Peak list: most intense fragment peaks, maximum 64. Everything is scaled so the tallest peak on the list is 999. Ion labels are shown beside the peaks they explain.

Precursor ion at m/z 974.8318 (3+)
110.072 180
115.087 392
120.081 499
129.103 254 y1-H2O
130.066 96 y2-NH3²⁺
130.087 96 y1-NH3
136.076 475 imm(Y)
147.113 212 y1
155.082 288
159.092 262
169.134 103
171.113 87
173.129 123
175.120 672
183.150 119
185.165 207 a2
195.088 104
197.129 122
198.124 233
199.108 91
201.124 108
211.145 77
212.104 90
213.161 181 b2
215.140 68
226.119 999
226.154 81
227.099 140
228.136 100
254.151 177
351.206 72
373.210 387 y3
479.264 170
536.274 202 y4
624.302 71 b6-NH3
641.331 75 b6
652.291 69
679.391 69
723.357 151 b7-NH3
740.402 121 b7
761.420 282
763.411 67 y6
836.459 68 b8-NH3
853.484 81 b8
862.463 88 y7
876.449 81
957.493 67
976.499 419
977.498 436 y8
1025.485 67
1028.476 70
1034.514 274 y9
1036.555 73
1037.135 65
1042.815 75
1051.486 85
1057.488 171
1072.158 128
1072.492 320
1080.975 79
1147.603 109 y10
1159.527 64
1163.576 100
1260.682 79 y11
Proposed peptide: VIENANVIMATYEDVLLGDVQVYPEK (99%)
Modifications: none | Chemical formula: C131H208N30O43S | Precursor neutral mass: 2921.474 Da

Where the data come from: Protease: trypsin. Ion dissociation was performed by HCD.